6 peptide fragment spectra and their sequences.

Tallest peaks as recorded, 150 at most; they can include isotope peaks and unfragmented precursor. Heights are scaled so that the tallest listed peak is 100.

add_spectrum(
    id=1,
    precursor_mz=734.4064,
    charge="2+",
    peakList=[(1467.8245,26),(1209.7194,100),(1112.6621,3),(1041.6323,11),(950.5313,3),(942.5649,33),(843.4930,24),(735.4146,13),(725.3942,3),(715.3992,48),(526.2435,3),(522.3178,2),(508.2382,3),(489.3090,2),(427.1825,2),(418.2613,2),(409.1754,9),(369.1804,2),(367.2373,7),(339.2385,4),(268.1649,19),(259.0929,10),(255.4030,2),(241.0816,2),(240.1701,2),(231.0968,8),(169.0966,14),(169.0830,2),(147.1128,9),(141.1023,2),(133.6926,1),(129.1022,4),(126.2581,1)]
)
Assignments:
ion	m/z
y1-H2O	129.1022
int. PA-CO	141.1023
y1	147.1128
int. PA	169.0966
a2	231.0968
b2-H2O	241.0816
b2	259.0929
int. PAV	268.1649
b4-H2O	409.1754
y4	418.2613
b4	427.1825
y5	489.3090
b5-H2O	508.2382
y7	715.3992
precursor-H2O++	725.3942
y8	843.4930
y9	942.5649
y10	1041.6323
y11	1112.6621
y12	1209.7194
First choice: EEPAVVKPEAASIK (confident)

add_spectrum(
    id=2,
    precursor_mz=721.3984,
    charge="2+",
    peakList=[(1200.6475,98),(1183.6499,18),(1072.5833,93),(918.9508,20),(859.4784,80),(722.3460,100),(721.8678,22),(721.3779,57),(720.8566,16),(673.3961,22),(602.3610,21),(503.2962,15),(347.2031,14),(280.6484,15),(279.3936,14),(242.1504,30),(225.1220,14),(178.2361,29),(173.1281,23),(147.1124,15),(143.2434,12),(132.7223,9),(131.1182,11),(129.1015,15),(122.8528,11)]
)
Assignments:
ion	m/z
b2-NH3	225.1220
b2	242.1504
y3	347.2031
y5	503.2962
y6	602.3610
y7	673.3961
y8	859.4784
y11	1072.5833
y12	1200.6475
First choice: LQQGGVWAVGVATR (confident)

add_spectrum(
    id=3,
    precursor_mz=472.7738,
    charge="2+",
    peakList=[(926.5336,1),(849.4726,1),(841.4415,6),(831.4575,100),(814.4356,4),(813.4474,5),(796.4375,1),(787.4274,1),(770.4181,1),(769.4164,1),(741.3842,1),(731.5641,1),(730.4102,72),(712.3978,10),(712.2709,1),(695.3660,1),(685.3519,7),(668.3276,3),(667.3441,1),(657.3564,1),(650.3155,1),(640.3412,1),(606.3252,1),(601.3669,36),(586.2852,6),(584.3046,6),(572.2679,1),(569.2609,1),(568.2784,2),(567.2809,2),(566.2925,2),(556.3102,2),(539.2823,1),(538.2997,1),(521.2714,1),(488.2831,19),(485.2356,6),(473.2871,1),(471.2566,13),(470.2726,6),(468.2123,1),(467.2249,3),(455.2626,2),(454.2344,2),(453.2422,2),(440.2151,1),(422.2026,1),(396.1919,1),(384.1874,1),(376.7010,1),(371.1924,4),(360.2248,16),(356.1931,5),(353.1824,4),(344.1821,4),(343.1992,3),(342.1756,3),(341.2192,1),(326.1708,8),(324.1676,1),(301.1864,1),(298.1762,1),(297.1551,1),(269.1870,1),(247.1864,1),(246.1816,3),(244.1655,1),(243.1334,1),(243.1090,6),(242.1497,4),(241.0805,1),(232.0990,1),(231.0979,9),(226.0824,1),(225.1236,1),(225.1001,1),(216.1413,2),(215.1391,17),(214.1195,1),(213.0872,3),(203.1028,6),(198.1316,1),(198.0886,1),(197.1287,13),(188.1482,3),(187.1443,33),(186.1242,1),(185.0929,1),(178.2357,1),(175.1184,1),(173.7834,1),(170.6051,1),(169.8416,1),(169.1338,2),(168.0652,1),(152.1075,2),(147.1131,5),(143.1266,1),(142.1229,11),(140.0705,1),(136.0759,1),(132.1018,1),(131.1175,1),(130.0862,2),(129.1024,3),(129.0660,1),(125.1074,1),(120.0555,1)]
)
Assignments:
ion	m/z
y1-H2O	129.1024
y1-NH3	130.0862
y1	147.1131
int. NV-CO	186.1242
a2	187.1443
a2 isotope	188.1482
b2-H2O	197.1287
b2-H2O isotope	198.1316
int. TE-CO	203.1028
int. TE-H2O	213.0872
int. NV	214.1195
b2	215.1391
b2 isotope	216.1413
int. EI-H2O	225.1236
int. TE	231.0979
int. TE isotope	232.0990
int. IQ	242.1497
int. QN	243.1090
int. EI	243.1334
y2	246.1816
y2 isotope	247.1864
y5++	301.1864
b3-H2O	326.1708
int. QNV	342.1756
y3-NH3	343.1992
b3	344.1821
int. EIQ-H2O	353.1824
int. IQN	356.1931
y3	360.2248
int. EIQ	371.1924
int. IQNV	455.2626
y4-H2O	470.2726
int. EIQN	485.2356
y4	488.2831
y5	601.3669
y6-H2O	712.3978
y6	730.4102
y7-H2O	813.4474
y7-NH3	814.4356
y7	831.4575
First choice: ITEIQNVK (confident)

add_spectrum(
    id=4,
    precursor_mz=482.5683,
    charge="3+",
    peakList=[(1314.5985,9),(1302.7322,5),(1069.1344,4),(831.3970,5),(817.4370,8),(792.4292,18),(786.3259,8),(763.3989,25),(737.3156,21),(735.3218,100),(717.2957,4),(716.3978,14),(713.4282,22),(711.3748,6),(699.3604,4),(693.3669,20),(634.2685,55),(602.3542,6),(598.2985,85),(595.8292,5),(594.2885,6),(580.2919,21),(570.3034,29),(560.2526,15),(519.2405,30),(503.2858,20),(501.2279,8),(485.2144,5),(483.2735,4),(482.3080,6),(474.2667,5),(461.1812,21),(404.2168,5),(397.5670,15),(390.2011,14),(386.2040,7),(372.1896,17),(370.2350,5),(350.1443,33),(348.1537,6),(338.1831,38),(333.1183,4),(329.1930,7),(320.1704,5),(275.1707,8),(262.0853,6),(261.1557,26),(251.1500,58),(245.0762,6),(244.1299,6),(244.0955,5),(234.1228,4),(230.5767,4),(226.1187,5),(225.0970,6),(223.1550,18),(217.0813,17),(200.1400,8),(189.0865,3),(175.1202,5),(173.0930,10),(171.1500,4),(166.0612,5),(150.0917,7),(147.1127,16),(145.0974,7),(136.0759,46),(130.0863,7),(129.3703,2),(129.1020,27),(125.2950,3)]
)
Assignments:
ion	m/z
y1-H2O	129.1020
y1-NH3	130.0863
immonium Y	136.0759
y1	147.1127
int. TD-CO	189.0865
int. TD	217.0813
a2	223.1550
int. HS	225.0970
y2-NH3	244.1299
int. DE	245.0762
b2	251.1500
y2	261.1557
b3-H2O	320.1704
b3	338.1831
int. SPY	348.1537
y3-H2O	372.1896
y3	390.2011
int. HSPY	485.2144
y4-H2O	501.2279
y4	519.2405
a5	570.3034
b5-H2O	580.2919
b5	598.2985
y5	634.2685
b6-H2O	693.3669
y6	735.3218
y11-H2O	1314.5985
First choice: LHSPYLTDEENK (confident)

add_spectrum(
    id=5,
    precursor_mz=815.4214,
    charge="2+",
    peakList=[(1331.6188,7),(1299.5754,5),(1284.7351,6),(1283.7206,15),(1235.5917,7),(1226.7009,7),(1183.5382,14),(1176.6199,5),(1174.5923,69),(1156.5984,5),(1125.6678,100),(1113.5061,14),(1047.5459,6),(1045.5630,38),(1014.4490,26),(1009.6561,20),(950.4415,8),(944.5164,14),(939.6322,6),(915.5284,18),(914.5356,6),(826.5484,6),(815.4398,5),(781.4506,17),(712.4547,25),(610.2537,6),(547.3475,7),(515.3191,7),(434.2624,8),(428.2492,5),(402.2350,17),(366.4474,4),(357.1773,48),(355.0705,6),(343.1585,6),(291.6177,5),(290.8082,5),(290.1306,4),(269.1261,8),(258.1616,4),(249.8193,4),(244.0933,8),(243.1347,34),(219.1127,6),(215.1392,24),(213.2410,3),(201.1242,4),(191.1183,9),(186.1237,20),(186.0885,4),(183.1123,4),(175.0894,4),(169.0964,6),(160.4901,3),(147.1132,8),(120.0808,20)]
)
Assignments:
ion	m/z
immonium F	120.0808
y1	147.1132
a2	215.1392
b2	243.1347
b3	357.1773
y4	434.2624
y5	547.3475
y7	781.4506
y8	944.5164
y9	1045.5630
y10-H2O	1156.5984
y10	1174.5923
First choice: LENVETYSFISTVK (confident)

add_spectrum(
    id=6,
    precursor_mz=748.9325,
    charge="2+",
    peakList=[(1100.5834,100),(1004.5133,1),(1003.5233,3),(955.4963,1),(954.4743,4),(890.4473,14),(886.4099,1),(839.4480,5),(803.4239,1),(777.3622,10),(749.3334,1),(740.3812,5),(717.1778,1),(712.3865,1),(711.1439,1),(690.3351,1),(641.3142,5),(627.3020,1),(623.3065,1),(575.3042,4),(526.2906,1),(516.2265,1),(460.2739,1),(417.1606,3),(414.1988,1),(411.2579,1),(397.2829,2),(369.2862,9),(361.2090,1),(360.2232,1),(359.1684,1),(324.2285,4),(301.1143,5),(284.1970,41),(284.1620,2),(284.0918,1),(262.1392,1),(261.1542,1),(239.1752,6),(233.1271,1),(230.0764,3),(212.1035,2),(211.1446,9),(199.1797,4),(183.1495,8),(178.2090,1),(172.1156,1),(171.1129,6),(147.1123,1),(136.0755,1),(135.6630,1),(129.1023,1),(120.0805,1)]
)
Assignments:
ion	m/z
y1-H2O	129.1023
y1	147.1123
b2	171.1129
b2 isotope	172.1156
int. IP-CO	183.1495
int. IP	211.1446
y2	262.1392
b3	284.1970
int. LIP	324.2285
y3	361.2090
a4	369.2862
b4	397.2829
int. PLIS	411.2579
int. SDDV	417.1606
y4	460.2739
int. PLISD	526.2906
y5	575.3042
int. PLISDD	641.3142
y6	690.3351
y7	777.3622
y8	890.4473
y9	1003.5233
y10	1100.5834
First choice: IGLIPLISDDVVDK (confident)

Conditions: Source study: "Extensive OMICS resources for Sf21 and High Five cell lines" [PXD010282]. The study's record names Spodoptera frugiperda and Trichoplusia ni. Proteolysis: trypsin. Note that fragments of known charge are reported as if singly charged.